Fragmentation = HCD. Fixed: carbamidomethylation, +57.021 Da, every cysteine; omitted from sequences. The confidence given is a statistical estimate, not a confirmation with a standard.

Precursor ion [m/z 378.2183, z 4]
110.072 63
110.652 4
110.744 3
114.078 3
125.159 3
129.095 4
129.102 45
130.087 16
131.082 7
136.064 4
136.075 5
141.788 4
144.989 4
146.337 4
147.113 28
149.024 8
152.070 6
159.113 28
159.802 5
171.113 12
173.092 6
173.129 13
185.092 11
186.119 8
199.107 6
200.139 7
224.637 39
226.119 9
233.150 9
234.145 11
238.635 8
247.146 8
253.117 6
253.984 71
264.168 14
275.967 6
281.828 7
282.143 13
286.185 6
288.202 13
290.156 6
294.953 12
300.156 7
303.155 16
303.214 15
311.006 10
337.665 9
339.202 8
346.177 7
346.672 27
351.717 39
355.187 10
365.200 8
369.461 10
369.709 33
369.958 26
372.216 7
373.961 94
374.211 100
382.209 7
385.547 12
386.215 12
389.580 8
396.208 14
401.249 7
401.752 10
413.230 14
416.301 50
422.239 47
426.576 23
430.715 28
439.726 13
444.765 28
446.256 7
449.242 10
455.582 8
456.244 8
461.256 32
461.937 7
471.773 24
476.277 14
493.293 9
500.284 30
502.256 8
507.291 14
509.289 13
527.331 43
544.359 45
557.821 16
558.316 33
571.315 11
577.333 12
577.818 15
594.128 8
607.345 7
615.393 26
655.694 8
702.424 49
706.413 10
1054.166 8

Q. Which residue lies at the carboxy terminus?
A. Residue: lysine (K).

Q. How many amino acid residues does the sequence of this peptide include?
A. The peptide has 13 residues.

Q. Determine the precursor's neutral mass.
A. The calculation (m/z − 1.00728) × 4 returns 1508.844 Da.

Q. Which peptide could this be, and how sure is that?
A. KNIHESVSAQIRK - firm, 99%

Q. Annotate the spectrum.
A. imm H (110.07) | y1-H2O (129.10) | y1-NH3 (130.09) | y1 (147.11) | y3-NH3++ (200.14) | b2-NH3 (226.12) | b4-NH3++ (238.64) | b4++ (247.15) | y4-NH3++ (264.17) | y2-NH3 (286.19) | b5-NH3++ (303.16) | y2 (303.21) | b3-NH3 (339.20) | b6-H2O++ (346.18) | b6-NH3++ (346.67) | y6++ (351.72) | b6++ (355.19) | precursor-NH3++++ (373.96) | precursor-NH3++++ isotope (374.21) | y10+++ (385.55) | b7-NH3++ (396.21) | y7++ (401.25) | y3 (416.30) | b8-NH3++ (439.73) | y8++ (444.77) | y12+++ (461.26) | b4 (493.29) | y9-H2O++ (500.28) | y9++ (509.29) | y4-NH3 (527.33) | y4 (544.36) | y10++ (577.82) | y5 (615.39) | y6 (702.42)

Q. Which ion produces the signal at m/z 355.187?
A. m/z 355.187, ion b6++, the first 6 residues (KNIHES), charge 2+.

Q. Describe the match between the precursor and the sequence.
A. Calc. m/z 378.2179, error +1.2 ppm.

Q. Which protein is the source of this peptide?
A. Calcium/calmodulin-dependent protein kinase type 1D (CAMK1D, Q8IU85), residues 287 to 299.

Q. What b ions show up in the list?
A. b4 and b6.